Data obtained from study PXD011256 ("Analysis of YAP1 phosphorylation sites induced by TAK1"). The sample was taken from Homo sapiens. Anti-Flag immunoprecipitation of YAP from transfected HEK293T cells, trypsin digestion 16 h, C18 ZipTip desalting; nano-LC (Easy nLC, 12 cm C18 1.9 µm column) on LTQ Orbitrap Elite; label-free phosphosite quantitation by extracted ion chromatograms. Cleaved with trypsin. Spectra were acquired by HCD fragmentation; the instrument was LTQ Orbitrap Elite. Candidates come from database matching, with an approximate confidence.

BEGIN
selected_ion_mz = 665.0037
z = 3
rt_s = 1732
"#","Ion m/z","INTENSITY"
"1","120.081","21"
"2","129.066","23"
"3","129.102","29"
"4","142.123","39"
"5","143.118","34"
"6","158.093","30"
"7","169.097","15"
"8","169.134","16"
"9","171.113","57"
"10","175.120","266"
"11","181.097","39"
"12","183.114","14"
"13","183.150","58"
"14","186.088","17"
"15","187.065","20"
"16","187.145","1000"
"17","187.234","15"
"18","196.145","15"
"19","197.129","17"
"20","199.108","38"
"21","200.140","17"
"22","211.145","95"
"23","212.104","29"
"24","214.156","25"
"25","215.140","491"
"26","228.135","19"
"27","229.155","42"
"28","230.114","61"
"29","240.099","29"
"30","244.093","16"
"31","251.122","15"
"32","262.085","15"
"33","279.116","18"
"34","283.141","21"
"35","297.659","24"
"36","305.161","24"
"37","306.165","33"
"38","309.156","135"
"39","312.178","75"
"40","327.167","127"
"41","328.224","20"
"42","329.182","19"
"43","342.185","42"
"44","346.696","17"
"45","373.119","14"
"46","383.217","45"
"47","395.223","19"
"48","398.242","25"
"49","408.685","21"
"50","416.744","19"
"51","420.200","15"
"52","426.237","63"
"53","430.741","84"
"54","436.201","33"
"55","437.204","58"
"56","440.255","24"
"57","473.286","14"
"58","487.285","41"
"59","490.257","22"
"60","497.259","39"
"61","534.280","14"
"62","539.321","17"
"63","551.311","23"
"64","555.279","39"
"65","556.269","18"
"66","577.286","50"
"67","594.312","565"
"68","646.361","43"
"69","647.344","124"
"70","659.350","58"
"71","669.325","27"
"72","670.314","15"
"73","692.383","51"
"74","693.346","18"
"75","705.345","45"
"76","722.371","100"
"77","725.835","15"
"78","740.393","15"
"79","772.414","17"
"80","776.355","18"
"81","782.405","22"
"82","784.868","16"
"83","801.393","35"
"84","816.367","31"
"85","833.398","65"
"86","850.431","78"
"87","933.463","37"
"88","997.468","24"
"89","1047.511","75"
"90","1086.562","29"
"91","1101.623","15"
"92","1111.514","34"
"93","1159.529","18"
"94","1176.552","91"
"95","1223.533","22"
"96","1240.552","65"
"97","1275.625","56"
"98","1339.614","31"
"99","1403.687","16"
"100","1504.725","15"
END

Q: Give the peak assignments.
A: [(158.09, "y1-NH3"), (171.11, "int(PT-CO)"), (175.12, "y1"), (181.10, "int(PT-H2O)"), (183.15, "int(LP-CO)"), (186.09, "int(NA)"), (187.15, "a2"), (197.13, "b2-H2O"), (199.11, "int(PT)"), (200.14, "int(QV-CO)"), (211.15, "int(LP)"), (212.10, "int(PN)"), (215.14, "b2"), (228.14, "int(QV)"), (230.11, "int(TQ)"), (244.09, "int(EN)"), (262.09, "int(NM[Oxidation])"), (283.14, "int(PNA)"), (297.66, "y5^2+"), (309.16, "int(PTQ-H2O)"), (312.18, "y2"), (327.17, "int(PTQ)"), (328.22, "b3"), (329.18, "int(TQV)"), (383.22, "y3"), (420.20, "int(PNAH)"), (426.24, "int(PTQV)"), (497.26, "y4"), (555.28, "int(PTQVE)"), (577.29, "y5-NH3"), (594.31, "y5"), (669.33, "int(PTQVEN)"), (670.31, "y11^2+"), (705.35, "y6-NH3"), (722.37, "y6"), (725.84, "y12-NH3^2+"), (776.36, "y13-NH3^2+"), (784.87, "y13^2+"), (801.39, "y14-CH4SO^2+"), (833.40, "y14^2+"), (850.43, "y7"), (933.46, "y8-CH4SO"), (997.47, "y8"), (1047.51, "y9-CH4SO"), (1111.51, "y9"), (1176.55, "y10-CH4SO"), (1223.53, "y10-NH3"), (1240.55, "y10"), (1275.63, "y11-CH4SO"), (1339.61, "y11"), (1403.69, "y12-CH4SO"), (1504.73, "y13-CH4SO")]

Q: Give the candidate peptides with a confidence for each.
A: TILPTQVENM[Oxidation]QQPNAHR 0.99